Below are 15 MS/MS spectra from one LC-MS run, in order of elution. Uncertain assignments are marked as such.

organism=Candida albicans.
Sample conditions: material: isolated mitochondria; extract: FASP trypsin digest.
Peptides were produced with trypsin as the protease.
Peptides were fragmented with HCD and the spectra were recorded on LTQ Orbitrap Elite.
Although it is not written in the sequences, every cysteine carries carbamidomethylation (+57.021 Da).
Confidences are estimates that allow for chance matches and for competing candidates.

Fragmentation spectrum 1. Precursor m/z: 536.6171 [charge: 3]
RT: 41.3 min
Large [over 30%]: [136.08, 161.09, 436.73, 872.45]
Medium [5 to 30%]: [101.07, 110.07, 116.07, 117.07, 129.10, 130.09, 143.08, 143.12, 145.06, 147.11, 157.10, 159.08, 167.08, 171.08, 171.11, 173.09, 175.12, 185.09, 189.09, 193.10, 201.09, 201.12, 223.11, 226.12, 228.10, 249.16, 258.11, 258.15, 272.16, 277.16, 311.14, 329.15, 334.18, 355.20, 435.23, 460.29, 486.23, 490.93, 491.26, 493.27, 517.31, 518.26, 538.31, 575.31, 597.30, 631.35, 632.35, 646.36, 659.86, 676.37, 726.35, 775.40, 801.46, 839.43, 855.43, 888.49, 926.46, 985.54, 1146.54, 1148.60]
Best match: TSTGIYIPEKNQEK, probability 0.99
Precursor error: +5.7 ppm
Assignments:
101.07  Q immonium
129.10  y1-H2O
130.09  y1-NH3
136.08  Y immonium
143.12  int GI-CO
147.11  y1
159.08  int TG
161.09  a2
171.08  b2-H2O
171.11  int GI
189.09  b2
249.16  int IY-CO
258.11  int QE
258.15  y2-H2O
272.16  int TGI
277.16  int IY
329.15  b4-H2O
334.18  int GIY
355.20  int PEK
435.23  int TGIY
436.73  y7++
493.27  y8++
518.26  y4
597.30  int PEKNQ
646.36  y5
659.86  y11++
726.35  int PEKNQE
775.40  y6
855.43  y7-NH3
872.45  y7
985.54  y8
1148.60  y9
Apparently also in the isolation window: SGLAEGYSYTDANKK, 3+, precursor 535.26. Ions: b2 145.06, y4 460.29, y6 676.37, y7 839.43, y8 926.46, y10 1146.54

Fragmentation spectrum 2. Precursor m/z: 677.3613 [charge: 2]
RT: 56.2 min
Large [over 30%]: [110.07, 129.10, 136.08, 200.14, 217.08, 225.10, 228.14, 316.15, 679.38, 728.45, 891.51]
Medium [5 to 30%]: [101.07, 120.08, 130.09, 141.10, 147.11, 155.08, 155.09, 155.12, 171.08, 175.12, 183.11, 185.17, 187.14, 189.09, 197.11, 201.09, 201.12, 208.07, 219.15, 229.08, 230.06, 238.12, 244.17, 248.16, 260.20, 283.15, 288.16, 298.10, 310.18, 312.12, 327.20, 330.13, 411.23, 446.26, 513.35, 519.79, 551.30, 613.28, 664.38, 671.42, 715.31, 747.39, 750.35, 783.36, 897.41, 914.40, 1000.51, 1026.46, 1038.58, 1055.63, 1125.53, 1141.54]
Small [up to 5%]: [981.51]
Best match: TDVFYGGTPIKR, probability 0.90
Precursor error: -0.6 ppm
Assignments:
120.08  F immonium
136.08  Y immonium
175.12  y1
189.09  a2
217.08  b2
288.16  a3
316.15  b3
446.26  y8++
513.35  y4
519.79  y9++
671.42  y6
728.45  y7
891.51  y8
1038.58  y9
Apparently also in the isolation window: NIVEFHSDYTK, 2+, precursor 676.83. Ions: y1 147.11, b2 228.14, y2 248.16, b3 327.20, y3 411.23, y5 613.28, y6 750.35, y7 897.41, y8 1026.46, y9 1125.53

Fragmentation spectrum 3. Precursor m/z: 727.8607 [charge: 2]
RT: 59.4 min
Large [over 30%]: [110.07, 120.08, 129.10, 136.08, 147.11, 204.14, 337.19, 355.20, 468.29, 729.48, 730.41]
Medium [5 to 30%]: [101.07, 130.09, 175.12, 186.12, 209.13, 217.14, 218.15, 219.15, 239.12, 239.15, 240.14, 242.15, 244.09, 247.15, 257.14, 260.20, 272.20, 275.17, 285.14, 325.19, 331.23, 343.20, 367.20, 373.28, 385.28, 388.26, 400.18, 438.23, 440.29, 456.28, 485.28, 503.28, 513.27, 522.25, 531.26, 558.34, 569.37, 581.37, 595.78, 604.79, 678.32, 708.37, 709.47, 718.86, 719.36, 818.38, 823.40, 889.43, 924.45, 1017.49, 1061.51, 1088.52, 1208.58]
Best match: VFFHTDAAQAYGK, probability 0.99
Precursor error: +5.4 ppm
Assignments:
101.07  Q immonium
110.07  H immonium
120.08  F immonium
129.10  y1-H2O
130.09  y1-NH3
136.08  Y immonium
147.11  y1
186.12  y2-H2O
204.14  y2
219.15  a2
247.15  b2
367.20  y3
438.23  y4
522.25  y10-H2O++
531.26  y10++
595.78  y11-H2O++
604.79  y11++
678.32  y12++
708.37  y7
718.86  precursor-H2O++
719.36  precursor-H2O++ iso1
818.38  b7
823.40  y8
889.43  b8
924.45  y9
1017.49  b9
1061.51  y10
1088.52  b10
1208.58  y11

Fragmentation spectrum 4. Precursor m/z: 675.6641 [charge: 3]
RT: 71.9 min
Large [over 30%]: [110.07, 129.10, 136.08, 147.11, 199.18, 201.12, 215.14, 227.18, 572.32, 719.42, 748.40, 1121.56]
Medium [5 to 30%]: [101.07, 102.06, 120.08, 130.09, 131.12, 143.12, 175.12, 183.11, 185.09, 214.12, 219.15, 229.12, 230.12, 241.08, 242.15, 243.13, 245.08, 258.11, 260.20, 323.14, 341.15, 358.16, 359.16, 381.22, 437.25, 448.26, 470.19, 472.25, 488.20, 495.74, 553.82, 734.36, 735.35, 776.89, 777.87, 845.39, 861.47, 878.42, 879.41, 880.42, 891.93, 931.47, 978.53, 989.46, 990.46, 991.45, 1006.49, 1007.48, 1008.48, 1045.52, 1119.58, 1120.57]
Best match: LEDLSPSTHNMEVPNVSR, probability 0.90
Precursor error: +3.5 ppm
Assignments:
102.06  E immonium
110.07  H immonium
175.12  y1
215.14  a2
243.13  b2
358.16  b3
572.32  y5
734.36  y13++
777.87  y14++
891.93  y16++
931.47  y8
1045.52  y9

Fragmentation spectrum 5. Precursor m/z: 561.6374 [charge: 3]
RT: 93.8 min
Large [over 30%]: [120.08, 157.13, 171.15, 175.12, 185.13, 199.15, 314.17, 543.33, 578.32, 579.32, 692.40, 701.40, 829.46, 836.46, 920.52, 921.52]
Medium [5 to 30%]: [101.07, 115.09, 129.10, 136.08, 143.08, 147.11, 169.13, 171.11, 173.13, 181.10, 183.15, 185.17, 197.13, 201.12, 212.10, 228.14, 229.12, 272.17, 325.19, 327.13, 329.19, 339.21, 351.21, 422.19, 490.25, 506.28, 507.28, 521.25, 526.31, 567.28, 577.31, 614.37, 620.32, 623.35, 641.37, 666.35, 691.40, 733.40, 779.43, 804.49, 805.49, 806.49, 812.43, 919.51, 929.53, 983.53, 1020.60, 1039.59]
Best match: SLQPNDVPVIVVSCR, probability 0.90
Precursor error: +4.9 ppm
Assignments:
101.07  Q immonium
173.13  a2
175.12  y1
201.12  b2
422.19  y3
521.25  y4
620.32  y5
733.40  y6
929.53  y8
Apparently also in the isolation window: AILGATNPLQSAPGTIR, 3+, precursor 560.66. Ions: b2 185.13, y5 543.33, y6 614.37, b7 641.37, y7 701.40, y8 829.46, y10 1039.59

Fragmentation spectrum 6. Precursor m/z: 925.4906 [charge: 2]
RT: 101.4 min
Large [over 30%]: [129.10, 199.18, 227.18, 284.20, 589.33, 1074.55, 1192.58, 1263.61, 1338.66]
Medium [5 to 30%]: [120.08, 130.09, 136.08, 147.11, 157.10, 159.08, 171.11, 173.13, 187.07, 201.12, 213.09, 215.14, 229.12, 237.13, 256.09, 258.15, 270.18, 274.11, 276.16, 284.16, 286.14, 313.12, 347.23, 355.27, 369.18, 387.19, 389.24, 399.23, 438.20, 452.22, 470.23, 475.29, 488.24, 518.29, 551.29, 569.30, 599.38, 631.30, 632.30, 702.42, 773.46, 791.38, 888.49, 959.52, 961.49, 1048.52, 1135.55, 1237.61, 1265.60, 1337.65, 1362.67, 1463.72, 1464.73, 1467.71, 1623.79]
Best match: IIGVETYDADALNQSLK, probability 0.90
Precursor error: +10.7 ppm
Assignments:
129.10  y1-H2O
130.09  y1-NH3
136.08  Y immonium
147.11  y1
157.10  int GV
159.08  int DA-CO
171.11  int IG
173.13  int SL-CO
187.07  int DA
199.18  a2
201.12  int SL
227.18  b2
229.12  int VE
270.18  int IGV
284.20  b3
286.14  int GVE
347.23  y3
387.19  int GVET
399.23  int IGVE
475.29  y4
589.33  y5
702.42  y6
773.46  y7
888.49  y8
959.52  y9
1074.55  y10
1237.61  y11
1338.66  y12
1467.71  y13
1623.79  y15

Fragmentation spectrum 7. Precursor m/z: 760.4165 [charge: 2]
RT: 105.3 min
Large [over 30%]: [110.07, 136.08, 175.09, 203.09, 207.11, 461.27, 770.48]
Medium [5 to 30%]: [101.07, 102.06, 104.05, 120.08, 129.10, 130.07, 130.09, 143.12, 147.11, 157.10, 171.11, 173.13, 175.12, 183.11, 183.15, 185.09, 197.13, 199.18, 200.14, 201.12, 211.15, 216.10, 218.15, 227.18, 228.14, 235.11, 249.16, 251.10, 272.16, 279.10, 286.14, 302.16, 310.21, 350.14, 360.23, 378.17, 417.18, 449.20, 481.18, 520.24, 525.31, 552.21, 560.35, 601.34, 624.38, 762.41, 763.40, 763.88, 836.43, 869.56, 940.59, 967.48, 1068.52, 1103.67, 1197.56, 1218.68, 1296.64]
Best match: MAVDYAVPLVTNVK, probability 0.99
Precursor error: +4.5 ppm
Assignments:
104.05  M immonium
129.10  y1-H2O
130.09  y1-NH3
136.08  Y immonium
143.12  int AV-CO
147.11  y1
171.11  int AV
173.13  int VT-CO
175.09  a2
183.11  int VT-H2O
183.15  int PL-CO
197.13  int VP
201.12  int VT
203.09  b2
207.11  int YA-CO
211.15  int PL
216.10  int TN
235.11  int YA
251.10  int DY-CO
279.10  int DY
286.14  int AVD
302.16  b3
310.21  int VPL
350.14  int DYA
360.23  y3
378.17  int VDY
417.18  b4
449.20  int AVDY
461.27  y4
525.31  int PLVTN
560.35  y5
624.38  int PLVTNV
770.48  y7
869.56  y8
940.59  y9
1218.68  y11

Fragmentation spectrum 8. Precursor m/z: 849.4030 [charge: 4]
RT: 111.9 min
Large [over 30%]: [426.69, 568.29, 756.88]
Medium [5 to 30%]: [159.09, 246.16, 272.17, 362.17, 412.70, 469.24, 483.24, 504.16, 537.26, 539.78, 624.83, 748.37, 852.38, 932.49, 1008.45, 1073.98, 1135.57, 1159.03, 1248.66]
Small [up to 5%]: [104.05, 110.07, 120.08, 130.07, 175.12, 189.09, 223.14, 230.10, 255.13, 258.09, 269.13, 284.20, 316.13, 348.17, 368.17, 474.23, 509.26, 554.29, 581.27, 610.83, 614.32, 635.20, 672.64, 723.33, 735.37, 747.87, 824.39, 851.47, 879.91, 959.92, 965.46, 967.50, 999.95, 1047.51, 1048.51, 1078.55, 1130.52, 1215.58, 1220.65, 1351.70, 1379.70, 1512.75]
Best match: RGEGHWEILGIMPCMDPPRDDTAATVNEAR, probability 0.99
Precursor error: +5.2 ppm
Assignments:
104.05  M immonium
110.07  H immonium
159.09  W immonium
175.12  y1
230.10  int PC-CO
246.16  y2
258.09  int PC
269.13  b5++
284.20  int ILG
316.13  int WE
362.17  b6++
426.69  b7++
474.23  b8-H2O++
483.24  b8++
504.16  int PCMD
509.26  a5
537.26  b5
539.78  b9++
568.29  b10++
581.27  int PPRDD
624.83  b11++
672.64  y18+++
723.33  b6
747.87  y14-H2O++
748.37  y14-NH3++
756.88  y14++
824.39  a7
852.38  b7
879.91  y16++
932.49  y9
959.92  y17++
965.46  b8
999.95  y18-NH3++
1008.45  y18++
1047.51  y10
1073.98  y19++
1078.55  b9
1130.52  y20++
1135.57  b10
1159.03  y21++
1215.58  y22++
1220.65  a11
1248.66  b11
1351.70  a12
1379.70  b12
1512.75  y14

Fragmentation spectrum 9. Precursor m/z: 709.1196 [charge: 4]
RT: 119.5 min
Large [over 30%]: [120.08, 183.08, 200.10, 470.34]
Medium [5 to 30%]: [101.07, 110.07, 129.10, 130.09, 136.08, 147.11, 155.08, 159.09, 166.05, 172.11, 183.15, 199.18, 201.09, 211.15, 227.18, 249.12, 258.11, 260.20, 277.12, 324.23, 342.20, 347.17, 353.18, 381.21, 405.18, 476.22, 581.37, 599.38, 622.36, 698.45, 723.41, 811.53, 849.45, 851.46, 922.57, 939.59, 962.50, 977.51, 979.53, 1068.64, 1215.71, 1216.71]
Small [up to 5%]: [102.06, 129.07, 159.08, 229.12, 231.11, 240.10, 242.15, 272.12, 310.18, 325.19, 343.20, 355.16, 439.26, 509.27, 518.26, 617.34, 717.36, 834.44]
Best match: LLDASVVGQEHYDVATGVQQTLQAYK, probability 0.90
Precursor error: +7.0 ppm
Assignments:
101.07  Q immonium
102.06  E immonium
110.07  H immonium
129.10  y1-H2O
130.09  y1-NH3
136.08  Y immonium
147.11  y1
199.18  a2
227.18  b2
310.18  y2
342.20  b3
381.21  y3
509.27  y4
622.36  y5
723.41  y6
834.44  y7-NH3
851.46  y7
962.50  y8-NH3
979.53  y8
Apparently also in the isolation window: AQFEQLVEPLIK, 2+, precursor 707.90. Ions: b2 200.10, y2 260.20, b3 347.17, y4 470.34, b4 476.22, y5 599.38, y6 698.45, b6 717.36, y7 811.53, y8 939.59, y9 1068.64, y10 1215.71

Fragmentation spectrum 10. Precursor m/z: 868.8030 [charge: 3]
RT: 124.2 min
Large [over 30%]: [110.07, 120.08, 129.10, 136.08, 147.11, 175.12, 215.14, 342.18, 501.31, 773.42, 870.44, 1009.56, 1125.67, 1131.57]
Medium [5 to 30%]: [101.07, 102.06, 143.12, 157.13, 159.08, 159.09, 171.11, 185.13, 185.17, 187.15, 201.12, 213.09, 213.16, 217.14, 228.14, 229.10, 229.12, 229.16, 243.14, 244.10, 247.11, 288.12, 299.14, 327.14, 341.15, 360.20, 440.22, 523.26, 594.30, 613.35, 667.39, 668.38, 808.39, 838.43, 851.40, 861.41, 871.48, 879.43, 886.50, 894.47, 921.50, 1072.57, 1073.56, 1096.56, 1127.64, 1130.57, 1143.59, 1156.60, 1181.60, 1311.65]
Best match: FPDQVAIQLNDTHPTLAVVELQR, probability 0.60
Assignments:
101.07  Q immonium
102.06  E immonium
110.07  H immonium
120.08  F immonium
175.12  y1
217.14  a2
1009.56  y18++
1125.67  y10

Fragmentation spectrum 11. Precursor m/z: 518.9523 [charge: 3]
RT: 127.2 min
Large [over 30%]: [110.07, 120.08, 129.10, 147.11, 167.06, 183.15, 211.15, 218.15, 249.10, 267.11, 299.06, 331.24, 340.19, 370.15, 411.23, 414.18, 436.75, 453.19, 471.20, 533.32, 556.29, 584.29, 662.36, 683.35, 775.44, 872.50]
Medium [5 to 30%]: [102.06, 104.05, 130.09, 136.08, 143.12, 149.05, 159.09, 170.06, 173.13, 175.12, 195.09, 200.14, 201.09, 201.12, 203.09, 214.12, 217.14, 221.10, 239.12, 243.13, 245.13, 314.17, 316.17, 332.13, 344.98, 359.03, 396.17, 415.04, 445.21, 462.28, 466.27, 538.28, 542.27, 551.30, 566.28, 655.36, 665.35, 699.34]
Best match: EHFGIVPLEAMLAK, probability 0.99
Precursor error: +4.8 ppm
Assignments:
102.06  a1
104.05  M immonium
110.07  H immonium
120.08  F immonium
129.10  y1-H2O
130.09  y1-NH3
147.11  y1
183.15  int PL-CO
200.14  y2-H2O
201.09  int EA
201.12  y2-NH3
203.09  int AM
211.15  int PL
217.14  int ML-CO
218.15  y2
239.12  a2
243.13  int LE
245.13  int ML
249.10  b2-H2O
267.11  b2
314.17  int LEA
316.17  int AML
331.24  y3
332.13  int EAM
340.19  int PLE
396.17  b3-H2O
411.23  int PLEA
414.18  b3
436.75  y8++
445.21  int LEAM
453.19  b4-H2O
462.28  y4
471.20  b4
533.32  y5
538.28  b10-H2O++
542.27  int PLEAM
556.29  a5
566.28  b5-H2O
584.29  b5
655.36  a6
662.36  y6
665.35  b6-H2O
683.35  b6
775.44  y7
872.50  y8

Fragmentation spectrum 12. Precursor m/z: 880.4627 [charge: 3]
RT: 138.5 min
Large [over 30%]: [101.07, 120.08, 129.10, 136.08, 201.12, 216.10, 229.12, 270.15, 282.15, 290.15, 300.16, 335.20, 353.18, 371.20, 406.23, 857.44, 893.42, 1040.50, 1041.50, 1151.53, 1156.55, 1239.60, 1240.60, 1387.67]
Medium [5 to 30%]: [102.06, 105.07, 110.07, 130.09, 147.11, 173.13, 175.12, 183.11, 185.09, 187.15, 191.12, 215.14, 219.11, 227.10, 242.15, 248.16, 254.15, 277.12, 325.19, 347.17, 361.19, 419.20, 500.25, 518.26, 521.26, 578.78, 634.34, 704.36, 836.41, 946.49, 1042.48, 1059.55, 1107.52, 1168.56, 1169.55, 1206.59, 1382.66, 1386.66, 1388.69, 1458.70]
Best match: SSLISLQSLLQSPEPSDPQDAEVAK, probability 0.60
Assignments:
101.07  Q immonium
102.06  E immonium
129.10  y1-H2O
130.09  y1-NH3
147.11  y1
201.12  y2-NH3
270.15  b3-H2O
578.78  y11++
857.44  y8
1041.50  y10-H2O
1042.48  y10-NH3
1156.55  y11
1382.66  y13

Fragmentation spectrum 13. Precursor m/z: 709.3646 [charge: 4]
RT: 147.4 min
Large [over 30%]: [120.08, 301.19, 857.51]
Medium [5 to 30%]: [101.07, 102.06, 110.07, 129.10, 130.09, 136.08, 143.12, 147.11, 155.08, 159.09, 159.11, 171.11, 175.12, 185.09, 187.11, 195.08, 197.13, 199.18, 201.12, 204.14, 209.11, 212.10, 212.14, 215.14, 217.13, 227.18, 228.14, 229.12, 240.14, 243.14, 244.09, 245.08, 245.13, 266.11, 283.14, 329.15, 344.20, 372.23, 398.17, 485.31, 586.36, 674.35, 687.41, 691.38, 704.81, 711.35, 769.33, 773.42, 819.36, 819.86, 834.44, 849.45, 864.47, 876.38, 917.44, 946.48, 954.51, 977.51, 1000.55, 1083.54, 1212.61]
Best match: NPADYDKINFDDEVDLIGLTTLAPGK, probability 0.99
Precursor error: +9.6 ppm
Assignments:
102.06  E immonium
120.08  F immonium
129.10  y1-H2O
130.09  y1-NH3
136.08  Y immonium
143.12  int IG-CO
147.11  y1
155.08  int PG
171.11  int IG
187.11  y2-NH3
195.08  b2-NH3
197.13  int LT-H2O
199.18  int LI-CO
201.12  int EV-CO
204.14  y2
212.10  b2
215.14  int LT
227.18  int LI
228.14  int IN
229.12  int EV
245.08  int DE
266.11  b3-NH3
283.14  b3
301.19  y3
372.23  y4
398.17  b4
485.31  y5
586.36  y6
687.41  y7
704.81  b12++
769.33  b13++
857.51  y9
876.38  b15++
917.44  b8

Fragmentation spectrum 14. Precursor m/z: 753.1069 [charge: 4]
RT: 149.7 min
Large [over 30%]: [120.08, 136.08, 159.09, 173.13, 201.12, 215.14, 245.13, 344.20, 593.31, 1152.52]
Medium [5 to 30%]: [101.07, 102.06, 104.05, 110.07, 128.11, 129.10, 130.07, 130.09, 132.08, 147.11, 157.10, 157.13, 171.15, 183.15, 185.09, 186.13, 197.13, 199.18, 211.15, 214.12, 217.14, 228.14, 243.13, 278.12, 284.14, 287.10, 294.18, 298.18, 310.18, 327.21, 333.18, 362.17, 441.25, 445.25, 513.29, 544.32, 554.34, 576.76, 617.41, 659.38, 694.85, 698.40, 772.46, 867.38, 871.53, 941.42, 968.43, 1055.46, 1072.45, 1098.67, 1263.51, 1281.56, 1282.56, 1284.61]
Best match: TVPFVPISGWNGDNMIEPSTNCPWYK, probability 0.90
Precursor error: +4.9 ppm
Assignments:
102.06  E immonium
104.05  M immonium
120.08  F immonium
129.10  y1-H2O
130.09  y1-NH3
136.08  Y immonium
147.11  y1
157.10  int PS-CO
159.09  W immonium
173.13  a2
183.15  int PI-CO
185.09  int PS
197.13  int VP
201.12  b2
211.15  int PI
215.14  int IE-CO
217.14  int PF-CO
243.13  int IE
245.13  int PF
284.14  int PW
287.10  int NGD
298.18  b3
310.18  y2
344.20  int VPF
441.25  int PFVP
445.25  b4
544.32  b5
554.34  int PFVPI
576.76  y9++
593.31  y4
867.38  y6
968.43  y7
1055.46  y8
1152.52  y9
1281.56  y10
1282.56  y10 iso1

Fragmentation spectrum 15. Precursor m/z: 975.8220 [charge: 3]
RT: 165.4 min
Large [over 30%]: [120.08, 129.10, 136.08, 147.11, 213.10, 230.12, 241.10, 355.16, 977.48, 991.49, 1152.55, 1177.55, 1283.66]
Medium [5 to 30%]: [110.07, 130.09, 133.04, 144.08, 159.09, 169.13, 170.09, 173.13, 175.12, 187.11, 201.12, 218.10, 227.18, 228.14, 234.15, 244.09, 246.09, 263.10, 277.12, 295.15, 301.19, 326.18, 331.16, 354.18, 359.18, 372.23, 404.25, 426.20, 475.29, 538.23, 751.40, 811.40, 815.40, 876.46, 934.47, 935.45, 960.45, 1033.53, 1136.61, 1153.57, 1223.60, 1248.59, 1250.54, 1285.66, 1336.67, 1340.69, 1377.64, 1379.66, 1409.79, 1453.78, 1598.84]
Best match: NMITGTSQADCAILIIAGGTGEFEAGISK, probability 0.90
Precursor error: +6.2 ppm
Assignments:
120.08  F immonium
129.10  y1-H2O
130.09  y1-NH3
133.04  C(cam) immonium
147.11  y1
218.10  a2
234.15  y2
246.09  b2
359.18  b3
404.25  y4
475.29  y5
751.40  y7
1152.55  y12
1223.60  y13
1336.67  y14
1340.69  y27++